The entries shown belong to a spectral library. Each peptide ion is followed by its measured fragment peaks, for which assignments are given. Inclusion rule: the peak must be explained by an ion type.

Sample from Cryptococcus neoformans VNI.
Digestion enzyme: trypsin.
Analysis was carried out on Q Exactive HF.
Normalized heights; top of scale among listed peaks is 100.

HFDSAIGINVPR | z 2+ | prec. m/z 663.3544
70.066 21 P immonium
72.081 36 V immonium
86.097 63 L/I immonium
110.071 99 H immonium
120.081 9 F immonium
143.118 9 IG-CO internal
171.112 12 IG internal
175.118 8 y1
242.149 14 AIG internal
257.139 40 a2
272.171 13 y2
285.134 100 b2
382.150 9 b3-H2O
400.160 21 b3
558.228 10 b5
654.346 12 p-H2O 2+
655.389 21 y6
671.312 9 b6
Match probability: 99%

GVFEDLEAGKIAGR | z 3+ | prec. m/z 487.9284
72.081 26 V immonium
84.081 2 K-NH3 immonium
86.097 36 L/I immonium
102.055 3 E immonium
120.081 57 F immonium
129.102 100 a2
157.097 28 b2
175.119 3 y1
201.123 10 DL-CO internal
229.118 4 DL internal
232.141 3 y2
243.134 3 LE internal
249.123 13 FE-CO internal
277.118 11 FE internal
303.177 6 y3
304.166 2 b3
336.711 3 y7 2+
392.145 10 FED internal
401.231 2 y8 2+
416.261 7 y4
435.897 8 y12 3+
457.774 6 y9 2+
515.288 20 y10 2+
570.803 5 y11-H2O 2+
579.809 19 y11 2+
601.378 7 y6
653.342 30 y12 2+
672.414 6 y7
Match probability: 99%